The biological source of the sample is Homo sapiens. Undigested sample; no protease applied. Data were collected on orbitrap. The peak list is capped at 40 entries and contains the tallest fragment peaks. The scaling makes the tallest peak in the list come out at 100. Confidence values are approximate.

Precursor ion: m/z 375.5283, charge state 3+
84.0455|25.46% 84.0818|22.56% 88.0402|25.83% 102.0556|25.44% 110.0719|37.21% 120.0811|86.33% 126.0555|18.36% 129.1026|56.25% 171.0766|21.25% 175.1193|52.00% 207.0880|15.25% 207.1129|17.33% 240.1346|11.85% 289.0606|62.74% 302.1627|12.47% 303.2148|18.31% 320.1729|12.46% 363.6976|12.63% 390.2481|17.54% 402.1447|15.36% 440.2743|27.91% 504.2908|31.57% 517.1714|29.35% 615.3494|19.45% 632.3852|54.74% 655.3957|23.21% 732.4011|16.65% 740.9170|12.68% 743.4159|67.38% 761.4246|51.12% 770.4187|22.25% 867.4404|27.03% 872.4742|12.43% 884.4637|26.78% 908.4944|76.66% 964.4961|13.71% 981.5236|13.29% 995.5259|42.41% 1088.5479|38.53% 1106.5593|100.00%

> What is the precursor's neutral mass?
1123.563 Da, found by subtracting 1.00728 from the m/z and multiplying the difference by 3.

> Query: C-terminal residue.
Arginine, written R.

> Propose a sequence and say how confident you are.
#1 ESFEKNSKR (99%)

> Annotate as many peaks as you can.
mz,ion
84.0455,E-H2O immonium
84.0818,K-NH3 immonium
102.0556,a1
120.0811,F immonium
175.1193,y1
303.2148,y2
390.2481,y3
504.2908,y4
615.3494,y5-NH3
632.3852,y5
743.4159,y6-H2O
761.4246,y6
908.4944,y7
995.5259,y8

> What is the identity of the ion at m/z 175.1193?
m/z 175.1193 = y1; the last residue (R), charge 1+.

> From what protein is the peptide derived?
CASP8-associated protein 2 (CASP8AP2, Q9UKL3), residues 949 to 957.